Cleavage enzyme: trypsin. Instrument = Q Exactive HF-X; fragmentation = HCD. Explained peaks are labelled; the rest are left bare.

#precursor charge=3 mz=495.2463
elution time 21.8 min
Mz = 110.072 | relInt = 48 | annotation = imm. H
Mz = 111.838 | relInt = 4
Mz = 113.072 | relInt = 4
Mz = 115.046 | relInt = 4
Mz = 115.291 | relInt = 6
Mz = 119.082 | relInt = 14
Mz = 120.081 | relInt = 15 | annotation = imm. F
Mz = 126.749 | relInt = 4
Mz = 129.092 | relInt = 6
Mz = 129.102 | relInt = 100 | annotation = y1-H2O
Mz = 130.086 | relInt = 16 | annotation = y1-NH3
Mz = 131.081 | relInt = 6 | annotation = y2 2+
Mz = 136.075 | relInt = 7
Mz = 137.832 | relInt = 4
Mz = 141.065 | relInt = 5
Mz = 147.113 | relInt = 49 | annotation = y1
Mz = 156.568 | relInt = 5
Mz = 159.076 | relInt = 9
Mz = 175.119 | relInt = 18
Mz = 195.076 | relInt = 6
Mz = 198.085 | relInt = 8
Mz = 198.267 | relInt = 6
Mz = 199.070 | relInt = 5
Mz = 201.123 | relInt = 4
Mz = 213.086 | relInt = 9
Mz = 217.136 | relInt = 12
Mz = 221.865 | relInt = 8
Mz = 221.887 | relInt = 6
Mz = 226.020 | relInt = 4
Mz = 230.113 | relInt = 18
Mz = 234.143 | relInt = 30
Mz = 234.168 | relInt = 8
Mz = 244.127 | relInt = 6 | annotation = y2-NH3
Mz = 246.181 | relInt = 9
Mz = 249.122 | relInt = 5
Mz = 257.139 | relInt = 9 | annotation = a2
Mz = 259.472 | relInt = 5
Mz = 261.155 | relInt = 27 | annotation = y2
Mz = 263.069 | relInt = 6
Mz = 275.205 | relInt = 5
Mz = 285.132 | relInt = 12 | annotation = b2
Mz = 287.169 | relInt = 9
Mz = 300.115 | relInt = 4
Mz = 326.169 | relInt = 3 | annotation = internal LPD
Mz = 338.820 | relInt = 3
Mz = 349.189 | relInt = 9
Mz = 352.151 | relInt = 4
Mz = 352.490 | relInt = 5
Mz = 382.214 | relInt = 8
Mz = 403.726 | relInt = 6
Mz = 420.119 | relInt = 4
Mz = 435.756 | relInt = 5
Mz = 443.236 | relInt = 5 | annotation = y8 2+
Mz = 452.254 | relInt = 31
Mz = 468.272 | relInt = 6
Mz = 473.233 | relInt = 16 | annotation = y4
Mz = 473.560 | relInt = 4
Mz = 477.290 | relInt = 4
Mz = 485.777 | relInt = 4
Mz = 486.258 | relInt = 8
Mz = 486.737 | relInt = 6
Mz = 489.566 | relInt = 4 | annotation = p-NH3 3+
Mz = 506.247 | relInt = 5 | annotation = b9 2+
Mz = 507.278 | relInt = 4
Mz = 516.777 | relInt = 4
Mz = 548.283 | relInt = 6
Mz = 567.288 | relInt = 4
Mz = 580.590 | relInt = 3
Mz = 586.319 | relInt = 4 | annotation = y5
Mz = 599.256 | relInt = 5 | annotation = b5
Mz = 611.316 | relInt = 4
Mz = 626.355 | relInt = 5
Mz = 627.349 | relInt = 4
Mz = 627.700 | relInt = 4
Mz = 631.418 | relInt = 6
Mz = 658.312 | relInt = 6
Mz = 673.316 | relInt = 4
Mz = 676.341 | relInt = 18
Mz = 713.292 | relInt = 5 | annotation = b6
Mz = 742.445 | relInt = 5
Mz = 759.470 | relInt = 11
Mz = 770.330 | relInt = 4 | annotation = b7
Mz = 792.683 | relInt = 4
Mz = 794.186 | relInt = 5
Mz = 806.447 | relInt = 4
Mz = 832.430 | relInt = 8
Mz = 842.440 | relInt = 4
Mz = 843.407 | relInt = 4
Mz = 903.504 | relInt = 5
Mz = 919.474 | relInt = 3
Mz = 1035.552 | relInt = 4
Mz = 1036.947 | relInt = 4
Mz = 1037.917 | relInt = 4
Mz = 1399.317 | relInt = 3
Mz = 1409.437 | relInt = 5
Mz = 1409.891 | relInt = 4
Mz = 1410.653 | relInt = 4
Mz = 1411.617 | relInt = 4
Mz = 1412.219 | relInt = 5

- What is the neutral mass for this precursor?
  1482.717 Da, the result of (m/z minus 1.00728) times 3.

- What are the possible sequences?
  HFEANNGKLPDNK [99%]

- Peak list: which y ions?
  y1, y2, y4, y5 and y8.

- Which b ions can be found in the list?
  b2, b5, b6, b7 and b9.

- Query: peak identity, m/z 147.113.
  The annotation at m/z 147.113 is y1, which stands for the last residue (K), charge 1+.